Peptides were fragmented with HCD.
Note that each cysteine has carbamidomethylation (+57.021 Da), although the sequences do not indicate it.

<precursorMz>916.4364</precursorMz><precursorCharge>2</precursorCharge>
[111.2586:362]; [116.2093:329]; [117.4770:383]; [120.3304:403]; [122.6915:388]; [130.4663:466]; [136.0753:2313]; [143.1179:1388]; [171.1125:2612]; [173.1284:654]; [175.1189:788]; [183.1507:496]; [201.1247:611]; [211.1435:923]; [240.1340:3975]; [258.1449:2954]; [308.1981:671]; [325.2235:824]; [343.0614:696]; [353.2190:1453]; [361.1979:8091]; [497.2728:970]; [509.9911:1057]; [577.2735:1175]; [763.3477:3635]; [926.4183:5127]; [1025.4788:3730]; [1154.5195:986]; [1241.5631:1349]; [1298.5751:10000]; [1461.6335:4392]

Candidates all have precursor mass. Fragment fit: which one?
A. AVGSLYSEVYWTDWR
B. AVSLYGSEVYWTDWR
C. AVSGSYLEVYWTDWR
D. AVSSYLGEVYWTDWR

Candidate B.

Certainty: 99%
Peak annotations: y1 at 175.12, y2 at 361.20, y4 at 577.27, y5 at 763.35, y6 at 926.42, y7 at 1025.48, y8 at 1154.52, y9 at 1241.56, y10 at 1298.58, y11 at 1461.63, b2 at 171.11, b3 at 258.14, b3-18 at 240.13, b4-18 at 353.22, a2 at 143.12, internal SL-28 at 173.13, internal SL at 201.12, imm. Y at 136.08